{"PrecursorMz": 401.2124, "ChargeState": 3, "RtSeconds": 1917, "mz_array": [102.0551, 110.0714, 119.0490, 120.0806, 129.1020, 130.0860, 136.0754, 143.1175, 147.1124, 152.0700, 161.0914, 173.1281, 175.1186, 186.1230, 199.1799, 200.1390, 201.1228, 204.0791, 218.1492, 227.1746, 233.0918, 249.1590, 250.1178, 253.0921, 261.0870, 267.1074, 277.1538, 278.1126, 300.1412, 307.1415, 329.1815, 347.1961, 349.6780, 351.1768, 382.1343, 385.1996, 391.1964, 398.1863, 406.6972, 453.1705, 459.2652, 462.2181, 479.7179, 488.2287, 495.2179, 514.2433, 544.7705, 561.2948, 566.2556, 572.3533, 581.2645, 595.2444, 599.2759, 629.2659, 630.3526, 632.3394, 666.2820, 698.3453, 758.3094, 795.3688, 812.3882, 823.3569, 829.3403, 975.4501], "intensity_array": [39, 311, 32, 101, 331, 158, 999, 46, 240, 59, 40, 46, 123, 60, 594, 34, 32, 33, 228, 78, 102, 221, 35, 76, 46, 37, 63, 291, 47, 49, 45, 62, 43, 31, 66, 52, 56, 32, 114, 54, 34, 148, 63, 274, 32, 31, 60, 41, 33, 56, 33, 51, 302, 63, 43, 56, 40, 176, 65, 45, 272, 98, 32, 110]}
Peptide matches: {"IIYNVHDEAK": "99%"}
Modified residues: none
Monoisotopic mass: 1200.6139 Da
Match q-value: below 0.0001
Observed mass: 1200.615 Da
Identified fragments: 147.1124 (y1), 218.1492 (y2), 462.2181 (y4), 599.2759 (y5), 300.1412 (y5++), 698.3453 (y6), 349.6780 (y6++), 812.3882 (y7), 406.6972 (y7++), 975.4501 (y8), 488.2287 (y8++), 544.7705 (y9++), 227.1746 (b2), 129.1020 (y1-H2O), 130.0860 (y1-NH3), 200.1390 (y2-H2O), 201.1228 (y2-NH3), 329.1815 (y3-H2O), 581.2645 (y5-H2O), 398.1863 (y7-NH3++), 479.7179 (y8-NH3++), 199.1799 (a2), 249.1590 (int(IY-CO)), 250.1178 (int(YN-CO)), 253.0921 (int(HD)), 277.1538 (int(IY)), 278.1126 (int(YN)), 351.1768 (int(NVH)), 382.1343 (int(HDE)), 391.1964 (int(IYN)), 453.1705 (int(HDEA)), 514.2433 (int(YNVH)), 102.0551 (E immonium), 110.0714 (H immonium), 136.0754 (Y immonium)

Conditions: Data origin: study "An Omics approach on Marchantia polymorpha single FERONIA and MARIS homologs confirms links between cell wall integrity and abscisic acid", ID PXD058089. Derived from Marchantia polymorpha. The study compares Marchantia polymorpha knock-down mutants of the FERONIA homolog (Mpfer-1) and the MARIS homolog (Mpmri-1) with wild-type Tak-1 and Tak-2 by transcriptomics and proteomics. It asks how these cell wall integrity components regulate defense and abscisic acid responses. Sample details: run type: fraction series; material: thallus with rhizoids; pooled conditions: Tak-1, Tak-2, Mpfer-1, Mpmri-1; extract: strong cation exchange fractionation; fraction: SCX fraction 8. Protease: trypsin. Spectra were acquired by HCD fragmentation; the instrument was Q Exactive Plus.